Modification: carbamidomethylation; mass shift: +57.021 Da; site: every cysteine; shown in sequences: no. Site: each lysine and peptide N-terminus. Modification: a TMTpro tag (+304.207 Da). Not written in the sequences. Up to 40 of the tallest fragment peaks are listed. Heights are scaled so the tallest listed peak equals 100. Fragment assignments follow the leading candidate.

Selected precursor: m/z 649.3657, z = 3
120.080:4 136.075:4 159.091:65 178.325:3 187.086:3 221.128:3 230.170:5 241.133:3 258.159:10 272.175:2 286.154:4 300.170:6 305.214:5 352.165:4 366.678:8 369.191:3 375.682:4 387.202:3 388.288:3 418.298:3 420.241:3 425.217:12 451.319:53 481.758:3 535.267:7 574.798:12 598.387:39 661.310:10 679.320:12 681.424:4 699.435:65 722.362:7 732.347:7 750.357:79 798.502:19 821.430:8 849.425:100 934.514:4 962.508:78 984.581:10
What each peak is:
451.319  y1 +K
598.387  y2 +F
699.435  y3 +T
798.502  y4 +V
984.581  y5 +W
420.241  b1 +D
535.267  b2 +D
679.320  b4 +GS
750.357  b5 +A
849.425  b6 +V
962.508  b7 +I
681.424  y3-H2O
661.310  b4-H2O
732.347  b5-H2O
722.362  a5
821.430  a6
934.514  a7
258.159  internal WV-CO
272.175  internal IW-CO
286.154  internal WV
300.170  internal IW
369.191  internal WVT-H2O
387.202  internal WVT
120.080  immonium F
159.091  immonium W
305.214  tag ion
Assignment: DDGSAVIWVTFK
Confidence: very high, 99%
Other contenders: none found
Modifications: only the fixed ones; Chemical formula: C78[13C]14H142N16[15N]4O25; Calculated monoisotopic mass: 1945.0806 Da; Precursor error: -2.7 ppm; Cleavages seen: 10 of 11; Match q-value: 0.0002; Protein: Coactosin-like protein (COTL1, Q14019); Taxon: Homo sapiens; Residues whose order the peaks leave open: G3-S4

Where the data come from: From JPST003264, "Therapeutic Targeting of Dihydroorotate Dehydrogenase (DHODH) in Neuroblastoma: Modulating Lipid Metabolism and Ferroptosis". Species: Homo sapiens. The study tests whether the multi-kinase inhibitor Regorafenib acts through DHODH inhibition in neuroblastoma. Proteomes of SK-N-BE(2)C cells treated with Regorafenib or DMSO were compared with DHODH shRNA knockdown and LacZ control cells, three biological replicates each. All samples were multiplexed in one TMTpro 18-plex set and fractionated. The sample: strain: SK-N-BE(2)C; material: cells; medium: DMEM with 10% fetal bovine serum; mixed conditions: Regorafenib vs DMSO vehicle, DHODH shRNA knockdown vs LacZ control; fraction: fraction 7. Peptides were generated by digestion with trypsin. Acquisition details: instrument Orbitrap Fusion Lumos, fragmentation HCD.